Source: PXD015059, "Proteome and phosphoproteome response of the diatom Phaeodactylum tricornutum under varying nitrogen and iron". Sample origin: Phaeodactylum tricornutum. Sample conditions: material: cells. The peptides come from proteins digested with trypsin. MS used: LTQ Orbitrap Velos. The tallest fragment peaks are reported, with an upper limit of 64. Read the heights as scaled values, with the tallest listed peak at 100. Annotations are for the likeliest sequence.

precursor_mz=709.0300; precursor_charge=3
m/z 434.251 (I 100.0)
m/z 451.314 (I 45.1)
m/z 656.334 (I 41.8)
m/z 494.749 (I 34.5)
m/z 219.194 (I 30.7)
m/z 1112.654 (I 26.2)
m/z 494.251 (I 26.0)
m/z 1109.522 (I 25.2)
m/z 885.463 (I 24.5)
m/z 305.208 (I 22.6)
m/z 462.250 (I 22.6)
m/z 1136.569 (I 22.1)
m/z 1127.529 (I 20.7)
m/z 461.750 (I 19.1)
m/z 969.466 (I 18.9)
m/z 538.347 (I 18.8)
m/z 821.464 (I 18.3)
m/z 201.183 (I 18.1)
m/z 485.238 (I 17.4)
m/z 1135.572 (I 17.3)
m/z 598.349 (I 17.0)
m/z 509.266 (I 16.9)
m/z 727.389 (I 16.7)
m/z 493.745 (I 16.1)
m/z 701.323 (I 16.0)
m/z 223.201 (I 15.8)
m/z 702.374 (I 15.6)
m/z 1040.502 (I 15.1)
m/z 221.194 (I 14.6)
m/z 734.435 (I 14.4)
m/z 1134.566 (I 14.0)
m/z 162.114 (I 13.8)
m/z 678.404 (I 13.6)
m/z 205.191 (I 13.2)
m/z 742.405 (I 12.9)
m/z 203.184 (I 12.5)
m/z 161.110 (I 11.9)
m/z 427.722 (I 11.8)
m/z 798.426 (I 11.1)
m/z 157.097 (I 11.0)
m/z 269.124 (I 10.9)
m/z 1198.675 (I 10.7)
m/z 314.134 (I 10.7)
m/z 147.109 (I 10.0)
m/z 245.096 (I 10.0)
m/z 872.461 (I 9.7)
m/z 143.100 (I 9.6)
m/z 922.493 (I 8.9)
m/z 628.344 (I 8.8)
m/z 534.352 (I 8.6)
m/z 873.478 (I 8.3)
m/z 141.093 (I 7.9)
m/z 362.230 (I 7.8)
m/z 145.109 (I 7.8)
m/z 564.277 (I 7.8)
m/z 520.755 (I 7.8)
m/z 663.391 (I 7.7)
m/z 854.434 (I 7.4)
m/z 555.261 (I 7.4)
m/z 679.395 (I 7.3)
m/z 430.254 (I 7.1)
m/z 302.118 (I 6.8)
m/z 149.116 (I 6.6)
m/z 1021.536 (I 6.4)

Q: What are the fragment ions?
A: 451.314 = y1, 598.349 = y2, 727.389 = y3, 798.426 = y4, 885.463 = y5, 362.230 = b1, 509.266 = b2, 656.334 = b3, 854.434 = b5, 969.466 = b6, 1040.502 = b7, 1127.529 = b8, 534.352 = y2-CH4SO, 663.391 = y3-CH4SO, 734.435 = y4-CH4SO, 821.464 = y5-CH4SO, 1109.522 = b8-H2O, 628.344 = a3, 314.134 = internal PTD, 305.208 = tag ion

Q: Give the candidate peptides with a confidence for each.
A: (+304.21)-GM(+15.99)FPTDASLSAEM(+15.99)K(+304.21)
How sure: 99%

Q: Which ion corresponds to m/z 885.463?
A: The identity of the m/z 885.463 peak is y5: the last 5 residues (SAEMK), charge 1+.

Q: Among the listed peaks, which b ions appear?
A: b1, b2, b3, b5, b6, b7 and b8.